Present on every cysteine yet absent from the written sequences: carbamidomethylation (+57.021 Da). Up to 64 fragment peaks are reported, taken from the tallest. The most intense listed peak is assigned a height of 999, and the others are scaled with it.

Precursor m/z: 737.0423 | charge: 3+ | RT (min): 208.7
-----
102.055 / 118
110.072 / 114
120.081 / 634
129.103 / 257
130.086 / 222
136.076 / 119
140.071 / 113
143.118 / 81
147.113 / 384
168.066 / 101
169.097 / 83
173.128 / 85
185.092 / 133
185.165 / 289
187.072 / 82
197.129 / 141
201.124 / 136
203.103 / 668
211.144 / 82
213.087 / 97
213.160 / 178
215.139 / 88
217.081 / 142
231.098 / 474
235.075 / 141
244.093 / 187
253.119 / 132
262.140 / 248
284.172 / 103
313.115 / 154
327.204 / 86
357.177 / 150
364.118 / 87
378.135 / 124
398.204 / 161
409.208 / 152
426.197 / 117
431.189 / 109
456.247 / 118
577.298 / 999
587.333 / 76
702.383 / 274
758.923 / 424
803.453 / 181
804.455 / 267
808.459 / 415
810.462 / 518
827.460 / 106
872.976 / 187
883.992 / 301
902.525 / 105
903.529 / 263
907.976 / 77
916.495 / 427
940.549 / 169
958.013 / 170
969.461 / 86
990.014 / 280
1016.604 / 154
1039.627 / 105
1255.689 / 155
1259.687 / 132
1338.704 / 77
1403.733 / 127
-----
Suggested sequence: TEM(ox)SEVLTEILRVDPAFDK
Estimated confidence: secure, 99%
Mods: oxidation on M3
Chemical formula: C96H157N23O34S
Error: +3.0 ppm
Bond coverage: 11 of 18
Protein match: Mitochondrial import inner membrane translocase subunit TIM44 (TIMM44, O43615)
Ion assignments:
147.113  y1
262.140  y2
409.208  y3
577.298  y5
587.333  y10++
702.383  y12++
758.923  y13++
808.459  y14++
872.976  y15++
916.495  y16++
990.014  y17++
231.098  b2
378.135  b3
129.103  y1-H2O
130.086  y1-NH3
907.976  y16-NH3++
958.013  y17-CH4SO++
213.087  b2-H2O
203.103  a2
169.097  int. PA
197.129  int. LT-H2O
215.139  int. LT
217.081  int. SE
235.075  int. M(ox)S
364.118  int. EM(ox)S
102.055  immonium E
120.081  immonium F
Likely also present: VLNELVSVEDLLK, charge 2, m/z 735.93; its peaks: b2 213.160, b3 327.204, b4 456.247, y7 803.453, y8 902.525

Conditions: Sample species: Homo sapiens. Recorded for this sample: material: colorectal tissue, microdissected cells (FFPE); clinical group: cancer. For digestion, trypsin was used. Ion dissociation was performed by HCD.